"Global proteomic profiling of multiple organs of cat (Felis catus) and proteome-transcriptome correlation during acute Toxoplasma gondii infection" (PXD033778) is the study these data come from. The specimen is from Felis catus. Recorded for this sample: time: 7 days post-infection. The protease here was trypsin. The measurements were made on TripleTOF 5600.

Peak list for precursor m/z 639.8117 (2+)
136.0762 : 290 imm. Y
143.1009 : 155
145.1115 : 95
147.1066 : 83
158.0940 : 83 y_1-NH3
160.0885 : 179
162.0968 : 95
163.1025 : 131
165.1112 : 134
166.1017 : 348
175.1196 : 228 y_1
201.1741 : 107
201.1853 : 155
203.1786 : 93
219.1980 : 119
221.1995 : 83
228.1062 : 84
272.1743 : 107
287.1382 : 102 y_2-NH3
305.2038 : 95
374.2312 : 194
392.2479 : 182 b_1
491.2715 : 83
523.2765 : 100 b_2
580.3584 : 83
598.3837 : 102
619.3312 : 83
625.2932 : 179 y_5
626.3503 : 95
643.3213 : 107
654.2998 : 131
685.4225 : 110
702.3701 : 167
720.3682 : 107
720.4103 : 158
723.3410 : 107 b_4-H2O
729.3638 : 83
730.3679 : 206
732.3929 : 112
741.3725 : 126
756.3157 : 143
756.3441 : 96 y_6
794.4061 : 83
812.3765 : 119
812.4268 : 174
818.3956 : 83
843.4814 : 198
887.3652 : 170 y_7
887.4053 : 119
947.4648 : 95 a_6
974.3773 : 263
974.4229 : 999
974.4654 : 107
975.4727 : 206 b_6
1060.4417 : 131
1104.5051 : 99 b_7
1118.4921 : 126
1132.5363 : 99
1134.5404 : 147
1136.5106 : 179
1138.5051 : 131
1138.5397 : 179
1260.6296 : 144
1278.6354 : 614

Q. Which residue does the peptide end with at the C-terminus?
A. Arginine (R)

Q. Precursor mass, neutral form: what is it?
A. 1277.609 Da, from (m/z − 1.00728) × 2.

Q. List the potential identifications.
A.
  [iTRAQ8plex]-SMMSAYER (secure)

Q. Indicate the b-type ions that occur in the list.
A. b1, b2, b6 and b7.

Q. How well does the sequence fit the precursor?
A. m/z (calc) = 639.8098; error = +2.9 ppm.